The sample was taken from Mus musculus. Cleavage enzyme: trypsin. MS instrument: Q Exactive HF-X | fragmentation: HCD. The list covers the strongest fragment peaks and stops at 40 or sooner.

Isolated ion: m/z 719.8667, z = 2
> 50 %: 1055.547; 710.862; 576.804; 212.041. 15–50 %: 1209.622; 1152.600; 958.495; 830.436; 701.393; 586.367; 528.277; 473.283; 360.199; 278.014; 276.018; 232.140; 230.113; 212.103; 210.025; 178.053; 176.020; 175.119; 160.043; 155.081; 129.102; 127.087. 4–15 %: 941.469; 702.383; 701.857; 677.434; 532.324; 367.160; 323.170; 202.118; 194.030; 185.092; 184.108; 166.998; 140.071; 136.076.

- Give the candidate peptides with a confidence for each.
  QTGPPQEDILQGR 99%

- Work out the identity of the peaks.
  * 127.087 = int GP-CO
* 155.081 = int GP
* 175.119 = y1
* 202.118 = a2
* 212.103 = b2-H2O
* 230.113 = b2
* 232.140 = y2
* 323.170 = int PPQ
* 360.199 = y3
* 367.160 = b4-NH3
* 473.283 = y4
* 528.277 = y9++
* 576.804 = y10++
* 586.367 = y5
* 701.393 = y6
* 710.862 = parent-H2O++
* 830.436 = y7
* 941.469 = y8-NH3
* 958.495 = y8
* 1055.547 = y9
* 1152.600 = y10
* 1209.622 = y11

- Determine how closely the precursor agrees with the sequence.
  -1.6 ppm, based on a calculated m/z of 719.8679.

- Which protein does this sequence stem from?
  5-azacytidine-induced protein 2 (Azi2, Q9QYP6), residues 196 to 208.

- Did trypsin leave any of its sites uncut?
  There are none.

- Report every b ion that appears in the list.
  b2.